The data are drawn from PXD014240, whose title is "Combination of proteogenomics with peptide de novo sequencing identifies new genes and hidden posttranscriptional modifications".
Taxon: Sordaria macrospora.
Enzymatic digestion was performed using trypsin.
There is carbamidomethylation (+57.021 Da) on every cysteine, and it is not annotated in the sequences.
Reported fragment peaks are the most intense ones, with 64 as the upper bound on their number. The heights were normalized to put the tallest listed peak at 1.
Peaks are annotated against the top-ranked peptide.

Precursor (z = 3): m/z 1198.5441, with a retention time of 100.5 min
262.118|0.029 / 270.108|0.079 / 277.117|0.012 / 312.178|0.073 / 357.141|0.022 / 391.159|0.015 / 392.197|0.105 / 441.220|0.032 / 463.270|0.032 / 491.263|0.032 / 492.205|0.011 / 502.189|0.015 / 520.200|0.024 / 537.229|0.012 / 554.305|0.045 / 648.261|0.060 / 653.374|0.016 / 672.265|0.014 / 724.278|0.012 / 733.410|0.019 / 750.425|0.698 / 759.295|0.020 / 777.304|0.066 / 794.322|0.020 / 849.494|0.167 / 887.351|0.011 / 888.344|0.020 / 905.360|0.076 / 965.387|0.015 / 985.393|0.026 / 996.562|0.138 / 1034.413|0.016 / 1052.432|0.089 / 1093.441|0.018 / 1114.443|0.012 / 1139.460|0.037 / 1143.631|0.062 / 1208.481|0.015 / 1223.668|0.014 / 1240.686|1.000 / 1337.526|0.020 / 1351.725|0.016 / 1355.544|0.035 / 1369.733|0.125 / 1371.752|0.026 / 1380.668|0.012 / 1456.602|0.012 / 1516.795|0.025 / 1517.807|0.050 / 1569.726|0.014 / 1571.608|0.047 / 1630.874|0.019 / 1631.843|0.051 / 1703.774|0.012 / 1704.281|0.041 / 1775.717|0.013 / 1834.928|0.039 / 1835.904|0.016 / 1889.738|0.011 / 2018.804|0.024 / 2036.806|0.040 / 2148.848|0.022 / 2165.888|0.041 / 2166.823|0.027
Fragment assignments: {"312.178": "y2 +HR", "441.220": "y3 +E", "554.305": "y4 +L", "653.374": "y5 +V", "750.425": "y6 +P", "849.494": "y7 +V", "996.562": "y8 +F", "1143.631": "y9 +F", "1240.686": "y10 +P", "1369.733": "y11 +E", "1516.795": "y12 +F", "1834.928": "y15 +GFN", "965.387": "b9", "1093.441": "b10 +Q", "1223.668": "y10-NH3", "1351.725": "y11-H2O", "262.118": "internal-FN", "270.108": "internal-PGD", "277.117": "internal-FE", "357.141": "internal-PGDS", "391.159": "internal-NFE", "392.197": "internal-PFF", "491.263": "internal-PFFV", "492.205": "internal-EQFS", "520.200": "internal-PGDSY", "648.261": "internal-PGDSYQ"}
Peptide call: STPGDSYQEQFSSETDGFNFEPFFVPVLEHR
Posterior probability: 90%
Other contenders: nothing close
Monoisotopic mass: 3592.6059 Da | Mass error: +1.3 ppm | Explained intensity: 73% | Cleavages seen: 14 of 30 | Species: Sordaria macrospora | Order not fixed by the main ion series: S1-E9, F11-D16, G17-N19, H30-R31